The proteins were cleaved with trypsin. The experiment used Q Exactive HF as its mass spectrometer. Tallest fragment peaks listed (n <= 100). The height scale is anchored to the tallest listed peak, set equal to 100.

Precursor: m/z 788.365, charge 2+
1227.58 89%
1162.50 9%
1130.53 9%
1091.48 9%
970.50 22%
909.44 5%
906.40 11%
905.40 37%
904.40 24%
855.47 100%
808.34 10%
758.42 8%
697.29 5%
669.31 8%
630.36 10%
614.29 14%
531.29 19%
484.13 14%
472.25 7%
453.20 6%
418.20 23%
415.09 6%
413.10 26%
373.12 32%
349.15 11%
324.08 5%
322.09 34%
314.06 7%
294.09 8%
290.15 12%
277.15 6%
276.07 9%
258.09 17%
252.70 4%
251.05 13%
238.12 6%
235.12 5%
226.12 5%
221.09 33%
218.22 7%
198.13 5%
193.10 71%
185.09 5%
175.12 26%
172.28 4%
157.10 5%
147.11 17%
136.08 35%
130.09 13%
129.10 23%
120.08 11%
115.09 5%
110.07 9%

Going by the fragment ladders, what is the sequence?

Precursor m/z 788.365, charge 2+, neutral mass 1574.715 Da.

y series read C-terminus first; origin at water plus a proton (19.018):
y1 175.12: +156.10 = R
y2 290.15: +115.03 = D
y3 418.20: +128.05 = Q
y4 531.29: +113.09 = L/I
y5 630.36: +99.07 = V
y6 758.42: +128.06 = Q
y7 855.47: +97.05 = P
y8 970.50: +115.03 = D
y9 1130.53: +160.03 = C(+57.02)
y10 1227.58: +97.05 = P
Gap between the last y ion and the whole peptide (MH+): 348.14 = residues left unassigned

b series, read from the N-terminus, beginning at a proton (1.007):
b2 221.09: +220.08 = possibly G + Y (order not shown)
b3 349.15: +128.06 = Q

Sequence with mass gaps: (220.08 Da)QPC[Carbamidomethyl]DPQVLQDR. Leu and Ile weigh the same, so both are written L.

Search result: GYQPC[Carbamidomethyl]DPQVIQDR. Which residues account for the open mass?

GY weighs 220.085, for the gap of 220.08.
The whole peptide comes to 1574.715 Da, against 1574.715 measured.

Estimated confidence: very strong, 99%
What each peak is: imm. Y (136.08), y1 (175.12), a2 (193.10), b2 (221.09), int(QP) (226.12), int(PC[Carbamidomethyl]) (258.09), int(C[Carbamidomethyl]D) (276.07), y2 (290.15), b3 (349.15), int(PC[Carbamidomethyl]D) (373.12), y3 (418.20), y4 (531.29), y10++ (614.29), y5 (630.36), y11-H2O++ (669.31), int(PC[Carbamidomethyl]DPQV) (697.29), y6 (758.42), y7 (855.47), y8 (970.50), y9 (1130.53), y10 (1227.58)